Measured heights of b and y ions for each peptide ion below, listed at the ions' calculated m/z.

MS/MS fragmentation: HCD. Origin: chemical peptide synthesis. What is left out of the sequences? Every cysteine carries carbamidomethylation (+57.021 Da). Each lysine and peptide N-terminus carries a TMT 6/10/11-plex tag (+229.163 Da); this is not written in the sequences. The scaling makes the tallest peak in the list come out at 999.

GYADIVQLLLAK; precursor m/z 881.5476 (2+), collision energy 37
• 287.192 | 110 = b1
• 376.276 | 609 = y1
• 447.313 | 440 = y2
• 450.255 | 150 = b2
• 521.292 | 100 = b3
• 560.397 | 370 = y3
• 636.319 | 999 = b4
• 673.481 | 240 = y4
• 749.403 | 490 = b5
• 786.565 | 170 = y5
• 848.472 | 330 = b6
• 914.624 | 210 = y6
• 976.530 | 440 = b7
• 1013.692 | 230 = y7
• 1089.614 | 390 = b8
• 1126.776 | 140 = y8
• 1202.698 | 310 = b9
• 1315.782 | 130 = b10

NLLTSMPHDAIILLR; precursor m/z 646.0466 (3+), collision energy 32
• 175.119 | 160 = y1
• 288.203 | 30 = y2
• 344.213 | 40 = b1
• 401.287 | 70 = y3
• 457.297 | 150 = b2
• 475.793 | 420 = y8++
• 514.371 | 170 = y4
• 524.319 | 999 = y9++
• 562.310 | 180 = b8++
• 570.381 | 160 = b3
• 589.839 | 40 = y10++
• 619.824 | 330 = b9++
• 627.455 | 160 = y5
• 633.355 | 20 = y11++
• 655.342 | 300 = b10++
• 671.429 | 190 = b4
• 683.879 | 20 = y12++
• 698.492 | 390 = y6
• 711.884 | 190 = b11++
• 758.461 | 769 = b5
• 768.426 | 120 = b12++
• 796.963 | 20 = y14++
• 813.519 | 789 = y7
• 824.968 | 70 = b13++
• 889.501 | 679 = b6
• 950.578 | 350 = y8
• 1047.631 | 689 = y9
• 1178.671 | 30 = y10
• 1265.703 | 30 = y11
• 1366.751 | 20 = y12

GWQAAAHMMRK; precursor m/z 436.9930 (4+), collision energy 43
• 287.192 | 859 = b1
• 311.177 | 130 = y5+++
• 332.212 | 60 = y3++
• 376.276 | 999 = y1
• 397.733 | 330 = y4++
• 473.271 | 749 = b2
• 501.781 | 450 = y6++
• 537.299 | 440 = y7++
• 572.818 | 290 = y8++
• 601.330 | 599 = b3
• 672.367 | 160 = b4